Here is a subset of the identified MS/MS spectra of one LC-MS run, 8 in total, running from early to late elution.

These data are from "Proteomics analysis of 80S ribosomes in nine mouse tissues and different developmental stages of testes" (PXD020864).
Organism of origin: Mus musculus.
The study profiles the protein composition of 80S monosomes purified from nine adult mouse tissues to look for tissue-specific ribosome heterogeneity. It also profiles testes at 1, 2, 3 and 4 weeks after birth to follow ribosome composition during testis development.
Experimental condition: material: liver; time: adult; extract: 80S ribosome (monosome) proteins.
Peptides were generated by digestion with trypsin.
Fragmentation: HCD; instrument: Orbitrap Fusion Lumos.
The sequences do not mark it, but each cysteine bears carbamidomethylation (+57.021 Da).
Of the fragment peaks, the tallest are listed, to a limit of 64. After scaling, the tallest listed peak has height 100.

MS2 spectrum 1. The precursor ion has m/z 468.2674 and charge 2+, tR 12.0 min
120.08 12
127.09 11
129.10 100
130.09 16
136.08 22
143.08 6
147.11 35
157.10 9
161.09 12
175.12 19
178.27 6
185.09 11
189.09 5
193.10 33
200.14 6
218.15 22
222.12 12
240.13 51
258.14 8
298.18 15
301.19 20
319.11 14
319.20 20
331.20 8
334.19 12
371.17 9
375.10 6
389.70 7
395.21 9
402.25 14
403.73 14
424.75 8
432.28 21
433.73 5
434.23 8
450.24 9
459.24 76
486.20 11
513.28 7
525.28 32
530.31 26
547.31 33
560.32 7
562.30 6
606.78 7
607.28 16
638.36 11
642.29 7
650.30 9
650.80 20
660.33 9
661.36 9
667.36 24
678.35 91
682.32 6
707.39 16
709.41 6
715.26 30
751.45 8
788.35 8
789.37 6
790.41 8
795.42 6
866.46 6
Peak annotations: 147.11 y1+ +K, 525.28 y5+, 638.36 y6+ +I, 751.45 y7+ +L, 424.75 y8++ +P, 185.09 b2+ +SP, 298.18 b3+ +L, 395.21 b8++, 129.10 y1-H2O+, 130.09 y1-NH3+, 157.10 a2+
Rank 1: SPLIPHGSK
Posterior probability: 0.90
Looks chimeric with: EKMDLTAK (2+, m/z 468.25): 218.15 y2+, 258.14 b2+, 319.20 y3+, 432.28 y4+, 547.31 y5+, 678.35 y6+

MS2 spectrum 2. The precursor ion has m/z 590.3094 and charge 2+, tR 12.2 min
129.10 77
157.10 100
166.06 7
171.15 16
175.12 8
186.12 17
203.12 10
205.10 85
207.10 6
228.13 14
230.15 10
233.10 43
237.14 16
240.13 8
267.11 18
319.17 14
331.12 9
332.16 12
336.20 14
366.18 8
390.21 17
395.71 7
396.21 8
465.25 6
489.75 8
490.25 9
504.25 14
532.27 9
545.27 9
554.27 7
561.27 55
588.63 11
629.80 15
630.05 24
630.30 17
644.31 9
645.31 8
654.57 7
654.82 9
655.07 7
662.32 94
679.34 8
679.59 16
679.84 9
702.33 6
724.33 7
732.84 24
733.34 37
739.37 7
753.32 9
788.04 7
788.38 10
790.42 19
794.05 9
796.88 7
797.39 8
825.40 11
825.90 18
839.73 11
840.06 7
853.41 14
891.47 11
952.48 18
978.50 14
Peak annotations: 175.12 y1+ +R, 739.37 y6+, 853.41 y7+ +N, 952.48 y8+ +V, 228.13 b2+ +VQ, 532.27 y9-NH3++
Rank 1: VQVNYKGESR
Posterior probability: 0.90

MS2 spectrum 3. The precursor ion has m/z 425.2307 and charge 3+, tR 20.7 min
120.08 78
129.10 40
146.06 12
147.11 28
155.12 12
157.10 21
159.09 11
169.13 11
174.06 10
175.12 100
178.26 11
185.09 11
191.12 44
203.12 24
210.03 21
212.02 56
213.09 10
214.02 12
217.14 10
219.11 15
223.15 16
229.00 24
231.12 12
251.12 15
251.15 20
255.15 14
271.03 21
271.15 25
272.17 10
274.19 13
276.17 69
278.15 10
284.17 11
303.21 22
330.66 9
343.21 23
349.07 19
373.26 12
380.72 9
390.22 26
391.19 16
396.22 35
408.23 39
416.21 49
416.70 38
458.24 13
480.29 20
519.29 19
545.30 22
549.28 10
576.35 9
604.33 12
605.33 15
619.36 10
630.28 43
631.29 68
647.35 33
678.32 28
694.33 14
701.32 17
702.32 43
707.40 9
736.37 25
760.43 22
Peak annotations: 175.12 y1+ +R, 276.17 y2+ +T, 391.19 y3+ +D, 519.29 y4+ +K, 647.35 y5+ +Q, 760.43 y6+ +L, 380.72 y6++, 545.30 y9++ +DTI, 396.22 y10+++ +P, 185.09 b2+ +SP, 157.10 a2+
Rank 1: SPDTILQKDTR
Posterior probability: 0.99

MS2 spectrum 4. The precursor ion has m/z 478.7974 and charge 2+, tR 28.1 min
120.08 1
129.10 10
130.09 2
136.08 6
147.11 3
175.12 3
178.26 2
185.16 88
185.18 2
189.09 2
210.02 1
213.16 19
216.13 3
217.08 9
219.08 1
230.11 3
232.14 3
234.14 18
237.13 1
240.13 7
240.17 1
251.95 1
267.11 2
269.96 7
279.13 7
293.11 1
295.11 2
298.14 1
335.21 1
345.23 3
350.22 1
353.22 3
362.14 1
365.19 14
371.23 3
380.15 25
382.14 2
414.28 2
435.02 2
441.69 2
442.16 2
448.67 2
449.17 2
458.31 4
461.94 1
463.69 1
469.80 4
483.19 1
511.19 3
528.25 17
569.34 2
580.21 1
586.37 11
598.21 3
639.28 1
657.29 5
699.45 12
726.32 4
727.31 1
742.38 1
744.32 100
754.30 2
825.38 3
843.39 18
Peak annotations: 175.12 y1+ +R, 232.14 y2+ +G, 345.23 y3+ +L, 458.31 y4+ +L, 586.37 y5+ +Q, 699.45 y6+ +I, 414.28 y7++ +K, 371.23 b3+ +EKI, 569.34 y5-NH3+, 240.13 b2-H2O+, 353.22 b3-H2O+
Rank 1: EKIQLLGR
Posterior probability: 0.90
Looks chimeric with: LVSEYMSK (2+, m/z 478.74): 147.11 y1+, 213.16 b2+, 234.14 y2+, 365.19 y3+, 528.25 y4+, 657.29 y5+, 744.32 y6+, 843.39 y7+

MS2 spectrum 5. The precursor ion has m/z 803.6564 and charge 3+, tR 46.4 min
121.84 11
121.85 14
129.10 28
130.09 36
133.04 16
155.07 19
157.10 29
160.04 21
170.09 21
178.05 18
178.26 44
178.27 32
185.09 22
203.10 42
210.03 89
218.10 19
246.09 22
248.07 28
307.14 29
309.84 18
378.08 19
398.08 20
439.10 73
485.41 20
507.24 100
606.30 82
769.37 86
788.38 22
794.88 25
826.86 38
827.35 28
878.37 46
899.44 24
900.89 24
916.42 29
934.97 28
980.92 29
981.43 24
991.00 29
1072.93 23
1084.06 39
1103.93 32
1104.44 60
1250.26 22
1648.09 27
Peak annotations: 507.24 y4+, 606.30 y5+ +V, 769.37 y6+ +Y, 826.86 y14++, 1103.93 y18++, 203.10 b2+ +TT, 185.09 b2-H2O+, 133.04 immonium C(cam)
Rank 1: TTSCCFGGKDYSEM[Oxidation]YVTCAR
Posterior probability: 0.90

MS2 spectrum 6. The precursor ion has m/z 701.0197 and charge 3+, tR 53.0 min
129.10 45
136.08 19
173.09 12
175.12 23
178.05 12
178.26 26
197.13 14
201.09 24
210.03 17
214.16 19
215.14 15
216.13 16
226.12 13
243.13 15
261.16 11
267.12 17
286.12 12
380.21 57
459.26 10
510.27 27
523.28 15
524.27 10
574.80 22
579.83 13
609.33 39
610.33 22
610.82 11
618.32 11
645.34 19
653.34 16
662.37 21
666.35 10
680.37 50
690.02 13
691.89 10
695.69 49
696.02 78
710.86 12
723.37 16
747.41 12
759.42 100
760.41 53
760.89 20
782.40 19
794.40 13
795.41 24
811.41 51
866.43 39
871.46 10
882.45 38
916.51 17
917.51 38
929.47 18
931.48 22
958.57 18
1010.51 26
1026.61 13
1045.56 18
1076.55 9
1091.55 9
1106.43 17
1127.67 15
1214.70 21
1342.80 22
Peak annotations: 175.12 y1+ +R, 510.27 y4+ +STF, 609.33 y5+ +V, 680.37 y6+ +A, 811.41 y7+ +M, 882.45 y8+ +A, 1010.51 y10+ +GA, 618.32 y12++ +PQ, 201.09 b2+ +AE, 795.41 b8+, 866.43 b9+ +A, 1091.55 b11+ +PQ, 574.80 b12++ +G, 662.37 y6-H2O+, 173.09 a2+
Rank 1: AEATTLHAAPQGAAMAVSTFR
Posterior probability: 0.99

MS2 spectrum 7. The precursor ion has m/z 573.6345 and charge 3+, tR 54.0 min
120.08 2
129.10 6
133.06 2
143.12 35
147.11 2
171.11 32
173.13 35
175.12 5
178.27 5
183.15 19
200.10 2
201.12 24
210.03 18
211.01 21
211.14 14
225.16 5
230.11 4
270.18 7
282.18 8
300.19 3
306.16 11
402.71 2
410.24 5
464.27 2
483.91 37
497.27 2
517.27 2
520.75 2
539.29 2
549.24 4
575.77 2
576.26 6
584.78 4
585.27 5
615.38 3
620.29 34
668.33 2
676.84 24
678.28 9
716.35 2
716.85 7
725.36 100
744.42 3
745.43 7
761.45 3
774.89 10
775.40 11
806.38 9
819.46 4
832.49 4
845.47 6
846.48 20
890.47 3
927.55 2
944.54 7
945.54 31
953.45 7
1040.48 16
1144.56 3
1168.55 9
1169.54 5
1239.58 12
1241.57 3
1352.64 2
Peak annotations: 175.12 y1+ +R, 306.16 y2+ +M, 549.24 y4+ +NE, 678.28 y5+ +E, 806.38 y6+ +K, 953.45 y7+ +F, 1040.48 y8+ +S, 520.75 y8++, 1168.55 y9+ +Q, 584.78 y9++, 1239.58 y10+ +A, 620.29 y10++, 1352.64 y11+ +L, 676.84 y11++, 725.36 y12++ +P, 483.91 y12+++, 774.89 y13++ +V, 171.11 b2+ +GI, 270.18 b3+ +V, 575.77 y9-H2O++, 576.26 y9-NH3++, 668.33 y11-NH3++, 716.35 y12-H2O++, 716.85 y12-NH3++, 143.12 a2+, 183.15 internal-PL-CO, 200.10 internal-AQ, 211.14 internal-PL, 282.18 internal-PLA, 410.24 internal-PLAQ, 497.27 internal-PLAQS, 120.08 immonium F, 775.40 y13++ M+1
Rank 1: GIVPLAQSFKENEMR
Posterior probability: 0.99
Looks chimeric with: TVVTEAGNLLK (2+, m/z 572.83): 147.11 y1+, 201.12 b2+, 300.19 b3+, 615.38 y6+, 744.42 y7+, 845.47 y8+, 944.54 y9+

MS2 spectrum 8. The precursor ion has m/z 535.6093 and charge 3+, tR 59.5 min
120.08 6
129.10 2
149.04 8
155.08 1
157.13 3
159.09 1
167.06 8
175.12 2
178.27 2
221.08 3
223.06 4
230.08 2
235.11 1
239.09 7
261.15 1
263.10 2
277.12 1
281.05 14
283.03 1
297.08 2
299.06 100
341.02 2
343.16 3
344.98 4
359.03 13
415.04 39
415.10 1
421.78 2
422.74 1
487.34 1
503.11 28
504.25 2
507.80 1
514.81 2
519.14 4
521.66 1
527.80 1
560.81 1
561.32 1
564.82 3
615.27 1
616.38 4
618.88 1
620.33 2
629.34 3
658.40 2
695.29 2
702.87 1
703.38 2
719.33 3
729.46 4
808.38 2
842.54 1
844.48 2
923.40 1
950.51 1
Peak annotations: 175.12 y1+ +R, 658.40 y6+, 844.48 y7+ +W, 422.74 y7++, 507.80 y9++ +GL, 564.82 y10++ +N, 629.34 y11++ +E, 702.87 y12++ +F, 620.33 y11-H2O++, 120.08 immonium F, 159.09 immonium W, 703.38 y12++ M+1
Rank 1: EAFENGLWGKINAR
Posterior probability: 0.90